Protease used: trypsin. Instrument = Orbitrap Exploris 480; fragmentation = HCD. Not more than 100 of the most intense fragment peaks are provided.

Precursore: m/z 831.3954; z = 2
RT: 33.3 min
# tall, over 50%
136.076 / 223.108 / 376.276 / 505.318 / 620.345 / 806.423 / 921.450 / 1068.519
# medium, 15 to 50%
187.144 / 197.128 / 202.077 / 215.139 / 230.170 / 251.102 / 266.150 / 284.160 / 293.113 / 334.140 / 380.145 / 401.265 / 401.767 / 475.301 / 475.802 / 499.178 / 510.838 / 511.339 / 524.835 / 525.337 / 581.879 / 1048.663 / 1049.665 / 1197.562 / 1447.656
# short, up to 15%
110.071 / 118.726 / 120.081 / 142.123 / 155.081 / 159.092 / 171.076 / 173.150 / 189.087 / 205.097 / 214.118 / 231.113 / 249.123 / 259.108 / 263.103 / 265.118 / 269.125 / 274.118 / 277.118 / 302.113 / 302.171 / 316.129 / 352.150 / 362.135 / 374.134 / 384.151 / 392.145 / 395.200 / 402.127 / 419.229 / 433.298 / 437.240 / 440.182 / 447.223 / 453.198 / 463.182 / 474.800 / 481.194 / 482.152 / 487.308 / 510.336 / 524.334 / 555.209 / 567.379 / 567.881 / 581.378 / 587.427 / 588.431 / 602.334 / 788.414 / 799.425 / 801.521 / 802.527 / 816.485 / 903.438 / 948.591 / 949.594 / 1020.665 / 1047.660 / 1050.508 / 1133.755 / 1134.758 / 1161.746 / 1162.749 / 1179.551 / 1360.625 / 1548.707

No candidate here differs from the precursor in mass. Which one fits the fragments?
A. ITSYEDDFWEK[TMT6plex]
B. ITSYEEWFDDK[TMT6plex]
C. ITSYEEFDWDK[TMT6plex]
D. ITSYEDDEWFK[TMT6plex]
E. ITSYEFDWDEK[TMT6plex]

E, ITSYEFDWDEK[TMT6plex].

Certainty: 99%
Peak labels: y1 +K[TMT6plex] (376.276), y2 +E (505.318), y3 +D (620.345), y4 +W (806.423), y5 +D (921.450), y6 +F (1068.519), y7 +E (1197.562), y8 +Y (1360.625), y9 +S (1447.656), y10 +T (1548.707), b2 +IT (215.139), b3 +S (302.171), y2-18 (487.308), y3-18 (602.334), y4-18 (788.414), y5-18 (903.438), y6-18 (1050.508), y7-18 (1179.551), b2-18 (197.128), b3-18 (284.160), b4-18 (447.223), a2 (187.144), TS-18 internal (171.076), TS internal (189.087), SY-28 internal (223.108), EF-28 internal (249.123), SY internal (251.102), EF-18 internal (259.108), FD internal (263.103), YE-28 internal (265.118), DW-28 internal (274.118), EF internal (277.118), YE internal (293.113), DW internal (302.113), TSY-18 internal (334.140), TSY internal (352.150), SYE-18 internal (362.135), EFD-18 internal (374.134), SYE internal (380.145), EFD internal (392.145), YEF internal (440.182), TSYE internal (481.194), YEFD internal (555.209), imm F (120.081), imm Y (136.076), imm W (159.092), whole tag (230.170)